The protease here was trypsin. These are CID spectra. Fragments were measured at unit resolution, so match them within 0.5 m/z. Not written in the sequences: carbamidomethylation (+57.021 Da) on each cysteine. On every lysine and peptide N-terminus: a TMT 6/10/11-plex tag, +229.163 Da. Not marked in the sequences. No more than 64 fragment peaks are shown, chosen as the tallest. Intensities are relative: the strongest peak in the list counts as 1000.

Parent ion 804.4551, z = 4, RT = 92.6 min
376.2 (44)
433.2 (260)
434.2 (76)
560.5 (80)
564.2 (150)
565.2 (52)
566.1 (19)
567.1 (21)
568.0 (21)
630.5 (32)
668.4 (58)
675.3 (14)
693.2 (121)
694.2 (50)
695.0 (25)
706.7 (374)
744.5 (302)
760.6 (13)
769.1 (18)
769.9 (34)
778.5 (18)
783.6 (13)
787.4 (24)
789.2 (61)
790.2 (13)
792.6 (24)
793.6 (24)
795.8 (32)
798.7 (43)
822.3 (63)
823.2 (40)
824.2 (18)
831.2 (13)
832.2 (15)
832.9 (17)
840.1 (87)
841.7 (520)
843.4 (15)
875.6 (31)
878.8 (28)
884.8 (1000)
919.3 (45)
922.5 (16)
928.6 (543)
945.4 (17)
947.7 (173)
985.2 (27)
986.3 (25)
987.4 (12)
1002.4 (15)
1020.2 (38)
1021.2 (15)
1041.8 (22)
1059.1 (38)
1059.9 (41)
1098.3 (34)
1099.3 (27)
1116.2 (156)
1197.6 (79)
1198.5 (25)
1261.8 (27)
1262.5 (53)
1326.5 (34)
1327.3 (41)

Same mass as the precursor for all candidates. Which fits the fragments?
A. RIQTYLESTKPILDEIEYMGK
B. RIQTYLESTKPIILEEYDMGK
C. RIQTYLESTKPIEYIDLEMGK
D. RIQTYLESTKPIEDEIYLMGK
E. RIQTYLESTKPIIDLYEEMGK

E: RIQTYLESTKPIIDLYEEMGK.

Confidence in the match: 0.99
Marked peaks:
  884.8 b18+++
  841.7 b17+++
  706.7 b14+++
  744.5 b15+++
  433.2 y2+
  947.7 y12++
  1116.2 b15++
  564.2 y3+
  693.2 y4+
  840.1 b10++
  560.5 b10+++
  434.2 y2+ iso1
  822.3 y5+
  565.2 y3+ iso1
  694.2 y4+ iso1
  376.2 y1+
  823.2 y5+ iso1
  1059.1 b14++
  1098.3 y7+
  1326.5 y9+
  1099.3 y7+ iso1
  985.2 y6+
  1261.8 b17++
  567.1 b7++